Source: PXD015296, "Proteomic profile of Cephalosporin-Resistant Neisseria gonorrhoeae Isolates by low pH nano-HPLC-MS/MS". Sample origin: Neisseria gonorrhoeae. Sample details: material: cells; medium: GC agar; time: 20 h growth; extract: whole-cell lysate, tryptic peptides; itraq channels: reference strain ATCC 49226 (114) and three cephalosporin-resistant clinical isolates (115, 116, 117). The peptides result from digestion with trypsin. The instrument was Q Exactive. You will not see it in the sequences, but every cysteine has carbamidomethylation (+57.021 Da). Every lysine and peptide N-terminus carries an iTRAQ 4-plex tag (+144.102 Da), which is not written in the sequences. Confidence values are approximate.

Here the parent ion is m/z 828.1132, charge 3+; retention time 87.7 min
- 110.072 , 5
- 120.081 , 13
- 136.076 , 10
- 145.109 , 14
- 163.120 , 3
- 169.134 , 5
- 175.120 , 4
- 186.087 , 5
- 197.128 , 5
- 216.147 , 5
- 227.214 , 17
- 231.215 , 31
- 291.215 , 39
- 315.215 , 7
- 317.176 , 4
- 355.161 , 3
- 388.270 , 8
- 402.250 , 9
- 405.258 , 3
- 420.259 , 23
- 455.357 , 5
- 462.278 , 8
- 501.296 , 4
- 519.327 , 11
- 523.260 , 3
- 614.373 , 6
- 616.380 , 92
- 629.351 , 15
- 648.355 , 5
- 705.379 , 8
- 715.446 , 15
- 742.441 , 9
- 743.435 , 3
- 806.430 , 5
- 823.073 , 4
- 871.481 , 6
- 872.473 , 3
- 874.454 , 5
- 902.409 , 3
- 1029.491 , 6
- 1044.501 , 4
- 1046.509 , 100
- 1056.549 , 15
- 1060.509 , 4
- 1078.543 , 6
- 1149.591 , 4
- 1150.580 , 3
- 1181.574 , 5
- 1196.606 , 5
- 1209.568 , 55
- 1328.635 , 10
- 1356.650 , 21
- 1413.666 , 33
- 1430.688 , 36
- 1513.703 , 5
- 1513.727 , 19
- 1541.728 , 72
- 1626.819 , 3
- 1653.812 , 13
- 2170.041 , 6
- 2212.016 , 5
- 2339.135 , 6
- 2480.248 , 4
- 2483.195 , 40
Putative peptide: IAREEMGDYFGQILVPVEK
Certainty: 0.99
Modified residues: only the fixed ones | Precursor mass error: -0.1 ppm | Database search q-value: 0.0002 | From protein: Transcription termination/antitermination protein NusG (nusG, A0A1D3JAC8) | Residues: 26-44 | Measured neutral mass: 2481.318 Da | Residues whose order the peaks leave open: I1-E4, E5-M6, G7-D8
Peak assignments:
  291.215 y1
  420.259 y2
  519.327 y3
  616.380 y4
  715.446 y5
  614.373 b4
  874.454 b6
  1046.509 b8
  1209.568 b9
  1356.650 b10
  1413.666 b11
  1541.728 b12
  402.250 y2-H2O
  1029.491 b8-NH3
  1181.574 a9
  1513.727 a12
  169.134 VP-CO internal
  186.087 GQ internal
  197.128 VP internal
  120.081 imm(F)
  136.076 imm(Y)
  145.109 intact tag